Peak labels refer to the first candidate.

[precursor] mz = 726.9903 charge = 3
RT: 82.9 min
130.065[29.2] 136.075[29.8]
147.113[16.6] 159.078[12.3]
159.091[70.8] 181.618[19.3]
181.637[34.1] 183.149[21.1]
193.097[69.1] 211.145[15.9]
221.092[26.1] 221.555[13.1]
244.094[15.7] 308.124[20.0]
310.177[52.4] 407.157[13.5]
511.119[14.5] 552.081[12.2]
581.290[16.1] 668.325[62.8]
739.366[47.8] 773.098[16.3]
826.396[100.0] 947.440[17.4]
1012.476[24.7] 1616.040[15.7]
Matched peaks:
- y1 +K, 147.113
- y2 +Y, 310.177
- y5 +GDV, 581.290
- y6 +S, 668.325
- y7 +A, 739.366
- y8 +S, 826.396
- y9 +W, 1012.476
- b2 +GY, 221.092
- b3 +S, 308.124
- a2, 193.097
- internal SA, 159.078
- internal PI-CO, 183.149
- internal PI, 211.145
- internal NE, 244.094
- internal YNE, 407.157
- imm Y, 136.075
- imm W, 159.091
Assignment: GYSPIYNENEWSASGDVYK, 99%
Modified residues: none; Mass error: -2.3 ppm; Matched intensity: 78%; Backbone bonds with an ion: 9 of 18; Species: Arabidopsis thaliana; Cleavage: one end was not made by the enzyme; Residues the ladder does not order: G1-Y2, P4-E10, G15-V17

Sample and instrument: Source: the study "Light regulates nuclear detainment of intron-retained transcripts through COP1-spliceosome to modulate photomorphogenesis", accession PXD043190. Organism of origin: Arabidopsis thaliana. Sample conditions: genotype: DCS2 overexpression (YFP tag); treatment: immunoprecipitation bait DCS2 (YFP tag). Proteins were digested with trypsin. The measurements used Orbitrap Fusion as the mass spectrometer and HCD for fragmentation.